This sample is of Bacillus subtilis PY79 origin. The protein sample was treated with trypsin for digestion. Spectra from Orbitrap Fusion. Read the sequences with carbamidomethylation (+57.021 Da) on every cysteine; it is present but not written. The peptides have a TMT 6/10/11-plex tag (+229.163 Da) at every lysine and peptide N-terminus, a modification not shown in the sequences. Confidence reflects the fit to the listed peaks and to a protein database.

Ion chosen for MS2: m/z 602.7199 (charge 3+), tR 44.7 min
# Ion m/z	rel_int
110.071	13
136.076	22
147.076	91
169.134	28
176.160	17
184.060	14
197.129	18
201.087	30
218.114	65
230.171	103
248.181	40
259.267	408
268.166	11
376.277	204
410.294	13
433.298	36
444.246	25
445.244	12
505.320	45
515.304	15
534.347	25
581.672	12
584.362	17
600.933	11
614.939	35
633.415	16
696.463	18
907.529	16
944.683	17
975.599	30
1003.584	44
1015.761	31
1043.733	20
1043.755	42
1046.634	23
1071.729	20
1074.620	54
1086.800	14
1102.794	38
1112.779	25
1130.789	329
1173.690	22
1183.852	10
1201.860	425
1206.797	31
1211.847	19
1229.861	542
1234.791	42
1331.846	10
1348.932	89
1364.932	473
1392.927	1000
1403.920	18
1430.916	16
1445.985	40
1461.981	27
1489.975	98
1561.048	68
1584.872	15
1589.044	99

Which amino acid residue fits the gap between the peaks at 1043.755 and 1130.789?
The interval measures 87.034 and matches serine (S), residue mass 87.032.

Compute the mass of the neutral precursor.
1805.138 Da, found by subtracting 1.00728 from the m/z and multiplying the difference by 3.

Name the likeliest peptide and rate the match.
  KKVSVYPVAQ - confident, 99%

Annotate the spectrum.
  136.076 Y immonium
  147.076 y1
  169.134 internal PV-CO
  197.129 internal PV
  201.087 y2-NH3
  218.114 y2
  230.171 intact tag
  268.166 internal PVA
  944.683 b2
  1015.761 a3
  1043.755 b3
  1102.794 a4
  1112.779 b4-H2O
  1130.789 b4
  1201.860 a5
  1211.847 b5-H2O
  1229.861 b5
  1364.932 a6
  1392.927 b6
  1461.981 a7
  1489.975 b7
  1561.048 a8
  1589.044 b8